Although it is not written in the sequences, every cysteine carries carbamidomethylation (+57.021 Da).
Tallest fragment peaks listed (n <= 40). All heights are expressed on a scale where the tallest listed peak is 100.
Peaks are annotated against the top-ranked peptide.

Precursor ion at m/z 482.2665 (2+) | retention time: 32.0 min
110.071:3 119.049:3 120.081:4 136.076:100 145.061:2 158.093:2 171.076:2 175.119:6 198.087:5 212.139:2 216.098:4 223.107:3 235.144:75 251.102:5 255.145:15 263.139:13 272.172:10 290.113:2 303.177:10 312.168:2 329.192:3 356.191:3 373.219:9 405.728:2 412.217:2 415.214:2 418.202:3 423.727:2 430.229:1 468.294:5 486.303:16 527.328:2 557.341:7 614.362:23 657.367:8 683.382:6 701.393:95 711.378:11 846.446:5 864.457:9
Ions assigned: 175.119 y1 +R; 272.172 y2 +P; 373.219 y3 +T; 486.303 y4 +L; 557.341 y5 +A; 614.362 y6 +G; 701.393 y7 +S; 864.457 y8 +Y; 263.139 b2 +VY; 158.093 y1-NH3; 255.145 y2-NH3; 356.191 y3-NH3; 468.294 y4-H2O; 683.382 y7-H2O; 846.446 y8-H2O; 423.727 y8-H2O²⁺; 235.144 a2; 145.061 internal SG; 198.087 internal SGA-H2O; 216.098 internal SGA; 223.107 internal YS-CO; 251.102 internal YS; 136.076 immonium Y
Top hit: VYSGALTPR
Confidence: firm
Calculated mass: 962.5185 Da | Precursor error: -0.1 ppm | Intensity explained: 87% | From protein: Transmembrane protease serine 5 (TMPRSS5, Q9H3S3) | Taxon: Homo sapiens | Neutral mass: 962.518 Da | Order not fixed by the main ion series: none

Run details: Taxon: Homo sapiens. The method of fragmentation was HCD.